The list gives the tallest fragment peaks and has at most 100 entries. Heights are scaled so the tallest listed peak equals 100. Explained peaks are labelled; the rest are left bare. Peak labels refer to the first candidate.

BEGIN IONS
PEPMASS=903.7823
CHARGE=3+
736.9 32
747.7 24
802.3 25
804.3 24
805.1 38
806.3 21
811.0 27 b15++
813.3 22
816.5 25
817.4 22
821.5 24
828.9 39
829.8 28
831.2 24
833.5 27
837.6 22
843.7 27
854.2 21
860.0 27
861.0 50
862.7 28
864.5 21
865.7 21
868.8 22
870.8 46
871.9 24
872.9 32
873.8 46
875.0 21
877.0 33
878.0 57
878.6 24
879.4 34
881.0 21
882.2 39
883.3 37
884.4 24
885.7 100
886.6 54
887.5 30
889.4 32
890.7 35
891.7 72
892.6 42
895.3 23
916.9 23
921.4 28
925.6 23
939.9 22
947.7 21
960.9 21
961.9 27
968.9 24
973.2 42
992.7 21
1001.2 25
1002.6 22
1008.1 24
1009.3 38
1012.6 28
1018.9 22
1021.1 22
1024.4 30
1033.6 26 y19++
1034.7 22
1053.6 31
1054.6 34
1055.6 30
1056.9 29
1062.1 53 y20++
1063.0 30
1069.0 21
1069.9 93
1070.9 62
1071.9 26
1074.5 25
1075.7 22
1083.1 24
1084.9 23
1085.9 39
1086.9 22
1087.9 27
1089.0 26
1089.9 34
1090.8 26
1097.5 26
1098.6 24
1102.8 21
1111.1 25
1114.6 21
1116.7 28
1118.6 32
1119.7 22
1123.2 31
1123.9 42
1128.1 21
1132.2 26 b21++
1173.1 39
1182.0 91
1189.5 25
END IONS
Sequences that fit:
  NSEQQGQAEIFTSSLQTLQTAVSNK	high
Elemental formula: C113H185N33O44
Bond coverage: 4 of 24
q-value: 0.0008
Measured neutral mass: 2708.325 Da
Residues the ladder does not order: N1-Q5, Q7-L15, Q16-A21, V22-K25

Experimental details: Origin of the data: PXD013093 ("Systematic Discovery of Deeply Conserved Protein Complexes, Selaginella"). The sample comes from Selaginella moellendorffii. Recorded for this sample: run type: fraction series; material: green tissue; extract: native protein extract, size exclusion chromatography; fraction: SEC fraction 23. The enzyme used for digestion was trypsin. Source instrument: Orbitrap Fusion Lumos. Expect fragment mass errors of up to 0.5 m/z.